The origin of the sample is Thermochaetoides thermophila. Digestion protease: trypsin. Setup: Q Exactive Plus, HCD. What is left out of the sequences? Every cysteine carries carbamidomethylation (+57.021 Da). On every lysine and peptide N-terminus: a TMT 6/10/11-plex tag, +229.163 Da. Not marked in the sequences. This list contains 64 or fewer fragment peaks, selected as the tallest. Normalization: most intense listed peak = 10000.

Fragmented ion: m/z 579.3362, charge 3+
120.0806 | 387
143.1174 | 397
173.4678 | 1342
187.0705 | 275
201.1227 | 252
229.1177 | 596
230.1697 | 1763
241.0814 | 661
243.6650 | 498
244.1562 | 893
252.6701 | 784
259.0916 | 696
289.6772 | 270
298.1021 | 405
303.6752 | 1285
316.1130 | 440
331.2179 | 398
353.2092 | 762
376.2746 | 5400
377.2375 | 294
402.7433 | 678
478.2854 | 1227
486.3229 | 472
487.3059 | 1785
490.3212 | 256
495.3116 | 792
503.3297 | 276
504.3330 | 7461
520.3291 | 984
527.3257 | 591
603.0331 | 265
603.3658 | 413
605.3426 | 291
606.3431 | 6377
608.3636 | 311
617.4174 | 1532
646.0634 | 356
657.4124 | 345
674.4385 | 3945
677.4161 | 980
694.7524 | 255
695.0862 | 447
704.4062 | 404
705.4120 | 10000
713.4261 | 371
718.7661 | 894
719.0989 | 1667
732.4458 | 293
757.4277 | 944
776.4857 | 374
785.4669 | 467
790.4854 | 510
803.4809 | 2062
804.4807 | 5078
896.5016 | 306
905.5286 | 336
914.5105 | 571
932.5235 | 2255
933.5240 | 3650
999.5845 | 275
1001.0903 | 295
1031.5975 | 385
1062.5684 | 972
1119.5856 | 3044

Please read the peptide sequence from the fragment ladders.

The precursor at m/z 579.3362 with charge 3+ has a neutral mass of 1734.987 Da.

Series: y; read from: C-terminus; start: water plus a proton (19.018):
y1 376.2746: +357.2568 = K(+229.16)
y2 504.3330: +128.0584 = Q
y3 617.4174: +113.0844 = L/I
y4 674.4385: +57.0211 = G
y5 803.4809: +129.0424 = E
y6 932.5235: +129.0426 = E
y7 1031.5975: +99.0740 = V
End of the y ladder to MH+: 704.40 = unidentified residues

b ions: N-terminus first, starting mass one proton (1.007):
b1 331.2179: +330.2106 = T with the terminal +229.16
b2 478.2854: +147.0675 = F
b3 606.3431: +128.0577 = Q
b4 705.4120: +99.0689 = V
b5 804.4807: +99.0687 = V
b6 933.5240: +129.0433 = E
b7 1062.5684: +129.0444 = E
b8 1119.5856: +57.0172 = G
Difference between MH+ less water and the last b ion: 598.40 = unidentified residues

The peptide comes out as TFQVVEEGLQK, calculated mass 1734.992 Da. The mass differences alone cannot distinguish L from I.

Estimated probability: 0.99
Assignments: 376.2746 [y1 +K], 504.3330 [y2 +Q], 252.6701 [y2(2+)], 617.4174 [y3 +L], 674.4385 [y4 +G], 803.4809 [y5 +E], 932.5235 [y6 +E], 1031.5975 [y7 +V], 331.2179 [b1 +T], 478.2854 [b2 +F], 606.3431 [b3 +Q], 705.4120 [b4 +V], 804.4807 [b5 +V], 933.5240 [b6 +E], 1062.5684 [b7 +E], 1119.5856 [b8 +G], 486.3229 [y2-H2O], 487.3059 [y2-NH3], 244.1562 [y2-NH3(2+)], 657.4124 [y4-NH3], 785.4669 [y5-H2O], 914.5105 [y6-H2O], 677.4161 [a4], 776.4857 [a5], 905.5286 [a6], 187.0705 [EG internal], 201.1227 [VE-CO internal], 229.1177 [VE internal], 241.0814 [EE-H2O internal], 259.0916 [EE internal], 298.1021 [EEG-H2O internal], 316.1130 [EEG internal], 120.0806 [Imm-F], 230.1697 [tag ion]